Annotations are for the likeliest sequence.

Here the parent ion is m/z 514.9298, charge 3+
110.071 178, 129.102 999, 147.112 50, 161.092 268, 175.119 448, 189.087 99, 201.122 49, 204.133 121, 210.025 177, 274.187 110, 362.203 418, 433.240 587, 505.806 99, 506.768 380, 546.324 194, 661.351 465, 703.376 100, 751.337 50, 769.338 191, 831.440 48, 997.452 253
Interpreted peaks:
147.112,y1+ +K
204.133,y2+ +G
362.203,y4+ +GT
433.240,y5+ +A
546.324,y6+ +L
661.351,y7+ +D
189.087,b2+ +TS
997.452,b10+
129.102,y1-H2O+
751.337,b8-H2O+
161.092,a2+
110.071,H immonium
Candidate: TSVDHGTALDLAGTGK 99%
Modified residues: none; Elemental formula: C64H107N19O25; Precursor error: -0.6 ppm; Intensity explained: 70%; Protein: 4-hydroxythreonine-4-phosphate dehydrogenase (pdxA, Q88QT5); Location: 293-308; Taxon: Pseudomonas putida; Order not fixed by the main ion series: T1-S2, V3-L9, G13-T14

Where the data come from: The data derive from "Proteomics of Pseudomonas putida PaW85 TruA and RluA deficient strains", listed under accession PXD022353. Sample organism: Pseudomonas putida KT2440. Recorded for this sample: strain: PaW85 (KT2440 isogenic); material: whole cells; genotype: truA deletion; medium: M9 glucose + casamino acids; time: mid-log phase. Protease: trypsin. MS used: LTQ Orbitrap XL.